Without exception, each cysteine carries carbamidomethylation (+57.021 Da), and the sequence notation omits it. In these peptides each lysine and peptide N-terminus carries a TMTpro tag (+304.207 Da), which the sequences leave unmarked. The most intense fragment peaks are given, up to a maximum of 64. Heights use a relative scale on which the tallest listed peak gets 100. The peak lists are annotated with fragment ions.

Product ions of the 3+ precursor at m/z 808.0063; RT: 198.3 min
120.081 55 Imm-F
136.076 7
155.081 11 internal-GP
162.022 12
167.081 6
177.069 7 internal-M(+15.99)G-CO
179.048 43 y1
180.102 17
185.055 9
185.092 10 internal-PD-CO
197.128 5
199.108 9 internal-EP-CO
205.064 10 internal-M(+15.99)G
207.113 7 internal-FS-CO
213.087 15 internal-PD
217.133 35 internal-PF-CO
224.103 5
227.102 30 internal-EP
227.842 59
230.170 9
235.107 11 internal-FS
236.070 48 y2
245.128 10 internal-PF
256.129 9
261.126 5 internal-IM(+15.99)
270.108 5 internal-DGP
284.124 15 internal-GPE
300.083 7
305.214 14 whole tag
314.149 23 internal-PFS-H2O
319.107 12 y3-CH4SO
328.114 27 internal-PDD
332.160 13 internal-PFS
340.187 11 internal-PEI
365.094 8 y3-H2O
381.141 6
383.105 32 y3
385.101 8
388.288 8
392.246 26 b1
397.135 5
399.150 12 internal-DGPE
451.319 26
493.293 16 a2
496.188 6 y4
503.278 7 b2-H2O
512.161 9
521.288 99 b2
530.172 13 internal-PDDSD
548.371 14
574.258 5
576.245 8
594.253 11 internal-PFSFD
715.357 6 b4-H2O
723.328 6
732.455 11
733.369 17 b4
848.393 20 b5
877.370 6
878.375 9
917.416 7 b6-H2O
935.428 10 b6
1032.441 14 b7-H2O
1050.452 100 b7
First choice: SEPDDSDPFSFDGPEIM(+15.99)GC
Conf.: firm, 99%
Chemical formula: C96[13C]7H149N21[15N]2O40S2
Error: +0.9 ppm
Backbone bonds with an ion: 10 of 18
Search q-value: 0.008
Protein match: Nucleosome assembly protein 1-like 1 (NAP1L1, P55209)
Organism: Homo sapiens
Neutral mass: 2420.997 Da
Termini: one end was not made by the enzyme
Order not fixed by the main ion series: P3-D4, P8-E15

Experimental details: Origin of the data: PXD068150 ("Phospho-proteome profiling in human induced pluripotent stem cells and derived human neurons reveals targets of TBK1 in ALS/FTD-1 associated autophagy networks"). Taxonomy: Homo sapiens. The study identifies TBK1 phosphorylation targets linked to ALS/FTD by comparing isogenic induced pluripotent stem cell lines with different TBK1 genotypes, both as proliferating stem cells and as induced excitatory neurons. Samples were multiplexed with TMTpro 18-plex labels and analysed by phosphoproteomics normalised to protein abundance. Sample details: method: TMTpro 18-plex, Orbitrap HCD MS2. The digesting enzyme was trypsin. Ions fragmented via HCD.